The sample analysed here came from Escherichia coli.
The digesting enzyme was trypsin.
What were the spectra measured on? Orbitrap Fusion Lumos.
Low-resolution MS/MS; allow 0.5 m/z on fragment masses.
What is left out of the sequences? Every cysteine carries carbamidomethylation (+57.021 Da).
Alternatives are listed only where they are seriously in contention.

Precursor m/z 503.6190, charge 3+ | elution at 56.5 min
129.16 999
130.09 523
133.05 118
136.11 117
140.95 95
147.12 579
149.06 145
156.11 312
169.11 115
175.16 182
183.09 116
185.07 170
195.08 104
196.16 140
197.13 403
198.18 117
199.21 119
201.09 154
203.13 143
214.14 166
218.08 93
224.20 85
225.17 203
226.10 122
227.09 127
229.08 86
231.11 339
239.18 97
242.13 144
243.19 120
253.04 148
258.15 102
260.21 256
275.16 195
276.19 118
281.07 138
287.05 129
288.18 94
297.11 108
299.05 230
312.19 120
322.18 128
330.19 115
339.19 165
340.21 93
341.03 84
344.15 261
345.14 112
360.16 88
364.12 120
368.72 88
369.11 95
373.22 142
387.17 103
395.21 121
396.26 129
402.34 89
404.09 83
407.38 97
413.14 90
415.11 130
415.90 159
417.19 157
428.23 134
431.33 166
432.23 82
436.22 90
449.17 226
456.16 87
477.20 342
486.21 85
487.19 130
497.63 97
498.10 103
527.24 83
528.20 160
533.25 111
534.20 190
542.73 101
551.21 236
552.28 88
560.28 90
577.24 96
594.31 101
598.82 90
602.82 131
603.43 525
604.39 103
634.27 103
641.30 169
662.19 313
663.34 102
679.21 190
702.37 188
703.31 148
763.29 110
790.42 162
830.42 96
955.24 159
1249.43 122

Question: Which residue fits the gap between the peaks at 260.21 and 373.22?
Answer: The distance between the peaks is 113.01, which fits the residue mass of leucine or isoleucine (L/I), 113.08.

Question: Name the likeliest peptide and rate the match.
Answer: QLDHGQKVTELLK, 99%

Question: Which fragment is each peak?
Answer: y1-H2O at 129.16, y1 at 147.12, a2 at 214.14, b2 at 242.13, y2 at 260.21, y3 at 373.22, b7²⁺ at 404.09, y7²⁺ at 415.90, b4-NH3 at 477.20, b5-H2O at 533.25, b5-NH3 at 534.20, b5 at 551.21, b5 M+1 at 552.28, y5 at 603.43, y5 M+1 at 604.39, y11²⁺ at 634.27, b6 at 679.21, y6 at 702.37, y7 at 830.42